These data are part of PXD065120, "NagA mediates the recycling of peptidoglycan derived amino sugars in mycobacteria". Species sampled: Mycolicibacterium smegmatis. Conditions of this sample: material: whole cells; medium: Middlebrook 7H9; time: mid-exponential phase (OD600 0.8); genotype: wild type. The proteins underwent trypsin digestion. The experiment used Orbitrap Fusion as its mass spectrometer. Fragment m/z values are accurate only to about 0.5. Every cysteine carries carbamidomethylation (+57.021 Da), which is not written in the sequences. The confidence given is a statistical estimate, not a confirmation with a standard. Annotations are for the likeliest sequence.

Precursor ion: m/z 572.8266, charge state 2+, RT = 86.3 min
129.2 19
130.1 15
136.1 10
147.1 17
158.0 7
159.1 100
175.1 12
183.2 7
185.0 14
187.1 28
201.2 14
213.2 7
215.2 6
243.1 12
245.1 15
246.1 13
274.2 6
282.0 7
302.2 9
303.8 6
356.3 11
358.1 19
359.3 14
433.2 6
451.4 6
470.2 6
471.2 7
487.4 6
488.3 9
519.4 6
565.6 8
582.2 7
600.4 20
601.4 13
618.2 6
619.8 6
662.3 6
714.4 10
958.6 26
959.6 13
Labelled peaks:
* 159.1 = a2
* 187.1 = b2
* 958.6 = y8
* 129.2 = y1-H2O
* 147.1 = y1
* 359.3 = y3
* 601.4 = y5
* 959.6 = y8 iso1
* 714.4 = y6
* 488.3 = y4
* 302.2 = b3
* 274.2 = a3
* 470.2 = y4-H2O
Proposed sequence: SVDELLEIVK (prob. 0.99)
Modifications: none | Calculated monoisotopic mass: 1143.6387 Da | Precursor error: -0.1 ppm | Share of listed intensity explained: 51% | Backbone bonds with an ion: 7 of 9 | Protein: Spermidine/putrescine import ATP-binding protein PotA (potA, A0QXF4) | Organism: Mycolicibacterium smegmatis | Neutral mass: 1143.639 Da | Stretches of unproven order: S1-V2, I8-V9